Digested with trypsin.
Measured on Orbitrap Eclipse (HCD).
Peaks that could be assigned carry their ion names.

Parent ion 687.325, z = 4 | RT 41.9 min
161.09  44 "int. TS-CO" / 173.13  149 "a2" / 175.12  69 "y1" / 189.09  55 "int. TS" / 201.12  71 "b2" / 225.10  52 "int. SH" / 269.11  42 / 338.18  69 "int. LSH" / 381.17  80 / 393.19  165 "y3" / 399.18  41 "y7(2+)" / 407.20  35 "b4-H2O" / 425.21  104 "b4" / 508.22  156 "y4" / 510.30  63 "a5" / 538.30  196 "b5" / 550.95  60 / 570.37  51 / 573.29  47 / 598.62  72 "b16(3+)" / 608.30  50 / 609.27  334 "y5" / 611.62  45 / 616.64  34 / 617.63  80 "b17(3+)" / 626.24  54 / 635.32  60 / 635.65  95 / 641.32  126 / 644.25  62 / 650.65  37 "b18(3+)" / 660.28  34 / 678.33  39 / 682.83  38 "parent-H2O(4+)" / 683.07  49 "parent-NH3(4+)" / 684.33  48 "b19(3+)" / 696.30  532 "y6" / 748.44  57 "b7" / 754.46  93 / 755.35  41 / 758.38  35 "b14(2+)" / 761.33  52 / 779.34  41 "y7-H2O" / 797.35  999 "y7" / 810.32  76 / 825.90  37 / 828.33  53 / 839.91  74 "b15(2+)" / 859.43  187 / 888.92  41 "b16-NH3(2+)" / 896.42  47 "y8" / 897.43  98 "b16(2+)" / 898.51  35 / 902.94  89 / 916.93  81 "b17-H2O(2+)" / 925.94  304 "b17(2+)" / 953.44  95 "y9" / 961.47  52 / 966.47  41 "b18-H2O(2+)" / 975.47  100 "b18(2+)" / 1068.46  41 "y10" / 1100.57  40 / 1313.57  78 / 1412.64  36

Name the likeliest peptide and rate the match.
SLSHLPLHSNKEDGYDGVTSTDSMR
Estimated confidence: 99%

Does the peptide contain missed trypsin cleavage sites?
1; cleavage was missed after K11.

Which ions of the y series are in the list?
y1, y3, y4, y5, y6, y7, y8, y9 and y10.

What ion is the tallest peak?
The identity of the m/z 797.35 peak is y7: the last 7 residues (TSTDSMR), charge 1+.